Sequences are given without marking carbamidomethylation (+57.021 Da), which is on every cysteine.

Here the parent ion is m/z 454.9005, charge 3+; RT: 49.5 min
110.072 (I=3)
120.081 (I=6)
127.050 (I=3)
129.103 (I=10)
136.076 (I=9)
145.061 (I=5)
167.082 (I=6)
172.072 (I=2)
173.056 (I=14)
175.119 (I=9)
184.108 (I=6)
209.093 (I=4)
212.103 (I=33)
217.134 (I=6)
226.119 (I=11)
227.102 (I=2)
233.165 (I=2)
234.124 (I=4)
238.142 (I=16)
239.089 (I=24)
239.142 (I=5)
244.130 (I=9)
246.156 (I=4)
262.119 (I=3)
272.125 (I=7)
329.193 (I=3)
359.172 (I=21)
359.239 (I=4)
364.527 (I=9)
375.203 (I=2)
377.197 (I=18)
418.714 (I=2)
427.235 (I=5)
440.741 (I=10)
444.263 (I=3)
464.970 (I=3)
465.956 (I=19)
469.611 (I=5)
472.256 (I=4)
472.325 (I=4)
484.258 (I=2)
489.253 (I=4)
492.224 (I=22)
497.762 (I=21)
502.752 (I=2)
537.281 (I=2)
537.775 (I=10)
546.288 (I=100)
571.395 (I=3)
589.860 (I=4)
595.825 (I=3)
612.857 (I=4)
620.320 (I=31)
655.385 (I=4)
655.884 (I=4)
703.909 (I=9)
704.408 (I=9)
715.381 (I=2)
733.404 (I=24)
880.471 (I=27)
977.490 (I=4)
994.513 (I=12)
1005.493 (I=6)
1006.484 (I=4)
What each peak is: 175.119 = y(1) | 246.156 = y(2) | 377.197 = y(3) | 492.224 = y(4) | 620.320 = y(5) | 733.404 = y(6) | 880.471 = y(7) | 440.741 = y(7)++ | 994.513 = y(8) | 497.762 = y(8)++ | 546.288 = y(9)++ | 364.527 = y(9)+++ | 595.825 = y(10)++ | 173.056 = b(2) | 272.125 = b(3) | 977.490 = y(8)-NH3 | 489.253 = y(8)-NH3++ | 537.281 = y(9)-H2O++ | 537.775 = y(9)-NH3++ | 427.235 = b(8)-H2O++ | 145.061 = a(2) | 244.130 = a(3) | 184.108 = int. PN-CO | 212.103 = int. PN | 234.124 = int. NF-CO | 262.119 = int. NF | 359.172 = int. PNF | 375.203 = int. NFL | 472.256 = int. PNFL | 715.381 = int. PNFLKD | 120.081 = imm(F)
First choice: N[+0.9840]GVPNFLKDMAR (confidence 0.99)
Modifications: deamidation on N1; Molecular formula: C59H95N17O18S; Calculated monoisotopic mass: 1361.6762 Da; Matched intensity: 69%; Protein: Phosphatidylcholine transfer protein (PCTP, Q9UKL6); Taxon: Homo sapiens; Measured neutral mass: 1361.680 Da

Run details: The biological source of the sample is Homo sapiens. Proteins were subjected to digestion with trypsin. Peptide fragmentation: HCD.